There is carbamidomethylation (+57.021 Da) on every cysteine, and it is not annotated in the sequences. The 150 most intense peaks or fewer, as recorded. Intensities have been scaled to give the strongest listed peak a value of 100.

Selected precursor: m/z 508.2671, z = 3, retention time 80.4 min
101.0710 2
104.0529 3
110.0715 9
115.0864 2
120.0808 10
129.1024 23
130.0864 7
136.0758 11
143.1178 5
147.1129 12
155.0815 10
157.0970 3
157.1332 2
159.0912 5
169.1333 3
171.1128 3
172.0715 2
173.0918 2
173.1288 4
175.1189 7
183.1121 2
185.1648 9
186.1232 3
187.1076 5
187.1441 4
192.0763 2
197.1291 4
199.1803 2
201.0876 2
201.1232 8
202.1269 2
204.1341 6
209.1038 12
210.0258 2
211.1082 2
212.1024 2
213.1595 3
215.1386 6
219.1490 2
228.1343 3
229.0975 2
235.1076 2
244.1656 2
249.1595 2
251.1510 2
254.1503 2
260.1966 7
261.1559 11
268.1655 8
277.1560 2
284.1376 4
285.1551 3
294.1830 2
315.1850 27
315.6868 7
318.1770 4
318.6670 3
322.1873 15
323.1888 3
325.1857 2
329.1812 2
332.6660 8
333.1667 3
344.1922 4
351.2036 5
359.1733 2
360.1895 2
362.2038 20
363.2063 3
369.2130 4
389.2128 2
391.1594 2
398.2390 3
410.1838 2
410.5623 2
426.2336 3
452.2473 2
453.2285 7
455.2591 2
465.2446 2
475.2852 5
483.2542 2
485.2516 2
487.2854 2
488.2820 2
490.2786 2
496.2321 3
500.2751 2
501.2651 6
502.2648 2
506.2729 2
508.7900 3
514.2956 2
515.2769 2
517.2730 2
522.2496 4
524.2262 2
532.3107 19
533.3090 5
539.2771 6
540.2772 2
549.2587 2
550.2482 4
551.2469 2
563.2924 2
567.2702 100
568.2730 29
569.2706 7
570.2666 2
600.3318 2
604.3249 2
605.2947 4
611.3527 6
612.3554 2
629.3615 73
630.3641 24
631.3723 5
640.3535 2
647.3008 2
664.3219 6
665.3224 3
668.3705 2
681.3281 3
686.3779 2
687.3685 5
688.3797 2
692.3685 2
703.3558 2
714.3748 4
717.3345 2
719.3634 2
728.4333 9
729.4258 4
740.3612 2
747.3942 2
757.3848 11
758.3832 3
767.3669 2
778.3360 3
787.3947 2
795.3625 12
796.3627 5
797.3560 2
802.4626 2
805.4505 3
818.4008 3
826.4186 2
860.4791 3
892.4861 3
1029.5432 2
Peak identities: 104.0529 (imm. M), 110.0715 (imm. H), 129.1024 (y1-H2O), 130.0864 (y1-NH3), 143.1178 (internal-GL-CO), 147.1129 (y1), 155.0815 (internal-PG), 169.1333 (internal-VP-CO), 171.1128 (internal-GL), 173.0918 (y4-NH3²⁺), 186.1232 (y2-H2O), 187.1076 (y2-NH3), 187.1441 (internal-LT-CO), 197.1291 (internal-VP), 204.1341 (y2), 209.1038 (b2), 212.1024 (internal-NP), 215.1386 (internal-LT), 251.1510 (internal-HL), 254.1503 (internal-VPG), 261.1559 (y3), 268.1655 (internal-PGL), 284.1376 (b5²⁺), 315.1850 (y7²⁺), 315.6868 (y7²⁺ isotope), 322.1873 (b3), 323.1888 (b3 isotope), 329.1812 (internal-GLTG), 332.6660 (b6²⁺), 333.1667 (b6²⁺ isotope), 344.1922 (y4-H2O), 359.1733 (internal-LMN), 362.2038 (y4), 363.2063 (y4 isotope), 369.2130 (internal-PGLT), 426.2336 (internal-PGLTG), 453.2285 (b4), 475.2852 (y5), 483.2542 (internal-PGLTGG), 496.2321 (internal-HLMN), 514.2956 (y6-H2O), 515.2769 (y6-NH3), 532.3107 (y6), 533.3090 (y6 isotope), 539.2771 (a5), 540.2772 (a5 isotope), 549.2587 (b5-H2O), 550.2482 (b5-NH3), 551.2469 (b5-NH3 isotope), 567.2702 (b5), 568.2730 (b5 isotope), 611.3527 (y7-H2O), 612.3554 (y7-H2O isotope), 629.3615 (y7), 630.3641 (y7 isotope), 631.3723 (y7 2nd isotope), 647.3008 (b6-NH3), 664.3219 (b6), 665.3224 (b6 isotope), 728.4333 (y8), 767.3669 (a7), 778.3360 (b7-NH3), 795.3625 (b7), 796.3627 (b7 isotope)
Likeliest peptide: AHLMNPMVPGLTGGK
Certainty: 0.99
Explained intensity: 70%; Cleavages seen: 13 of 14; Precursor neutral mass: 1521.779 Da; Residues the ladder does not order: A1-H2

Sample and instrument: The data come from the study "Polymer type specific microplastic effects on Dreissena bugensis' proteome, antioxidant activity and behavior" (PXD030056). Sample origin: Dreissena rostriformis bugensis. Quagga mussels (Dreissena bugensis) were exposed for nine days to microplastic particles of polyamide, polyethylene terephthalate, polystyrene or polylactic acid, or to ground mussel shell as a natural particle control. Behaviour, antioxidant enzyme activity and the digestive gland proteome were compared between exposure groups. Experimental condition: material: digestive gland. The protein sample was treated with trypsin for digestion. The mass spectrometer was Q Exactive HF-X.